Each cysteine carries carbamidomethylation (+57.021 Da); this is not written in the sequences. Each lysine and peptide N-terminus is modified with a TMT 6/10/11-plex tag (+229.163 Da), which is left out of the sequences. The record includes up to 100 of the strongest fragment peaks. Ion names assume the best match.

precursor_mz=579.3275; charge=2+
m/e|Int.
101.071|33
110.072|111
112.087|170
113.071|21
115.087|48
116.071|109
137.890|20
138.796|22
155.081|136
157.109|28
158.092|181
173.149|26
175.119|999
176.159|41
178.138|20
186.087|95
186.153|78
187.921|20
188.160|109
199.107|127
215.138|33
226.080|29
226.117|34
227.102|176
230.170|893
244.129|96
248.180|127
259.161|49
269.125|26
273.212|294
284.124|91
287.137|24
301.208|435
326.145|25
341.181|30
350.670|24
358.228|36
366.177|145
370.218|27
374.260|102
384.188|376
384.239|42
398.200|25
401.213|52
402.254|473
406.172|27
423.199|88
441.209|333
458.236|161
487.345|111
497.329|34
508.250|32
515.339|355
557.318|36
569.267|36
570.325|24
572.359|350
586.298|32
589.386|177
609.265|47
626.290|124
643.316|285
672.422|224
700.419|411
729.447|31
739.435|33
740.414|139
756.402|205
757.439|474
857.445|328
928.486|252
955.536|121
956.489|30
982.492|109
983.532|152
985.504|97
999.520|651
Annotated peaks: y1 = 175.119; y3 = 401.213; y4 = 458.236; y5 = 586.298; y6 = 643.316; y7 = 756.402; y8 = 857.445; b1 = 301.208; b2 = 402.254; b3 = 515.339; b4 = 572.359; b5 = 700.419; b6 = 757.439; b8 = 983.532; y1-H2O = 157.109; y1-NH3 = 158.092; y2-NH3 = 287.137; y3-NH3 = 384.188; y4-NH3 = 441.209; y5-NH3 = 569.267; y6-NH3 = 626.290; b2-H2O = 384.239; b3-H2O = 497.329; b6-H2O = 739.435; b6-NH3 = 740.414; a1 = 273.212; a2 = 374.260; a3 = 487.345; a5 = 672.422; a6 = 729.447; a8 = 955.536; precursor-H2O^2 = 570.325; internal GP = 155.081; internal GQ = 186.087; internal PE-CO = 199.107; internal TL = 215.138; internal PE = 227.102; internal GPE = 284.124; imm Q = 101.071; imm R-NH3 = 112.087; tag ion = 230.170
Rank 1: ATLGQGPER
Conf.: very strong, 99%
Close rivals: none
Mods: only the fixed ones; Molecular formula: C46[13C]4H85N14[15N]O16; Theoretical neutral mass: 1156.6403 Da; Bond coverage: 7 of 8; Protein match: Glycogen synthase kinase-3 alpha (GSK3A, P49840); Position in protein: 105-113; Species: Homo sapiens; Peptide ends: one end was not made by the enzyme

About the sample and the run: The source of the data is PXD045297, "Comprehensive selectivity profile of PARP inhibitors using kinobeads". Sample from Homo sapiens. Sample details: material: lysate mix of HEK293, K-562, HepG2 cells and placenta; method: kinobeads pull-down, TMT labelled. The protease used was trypsin.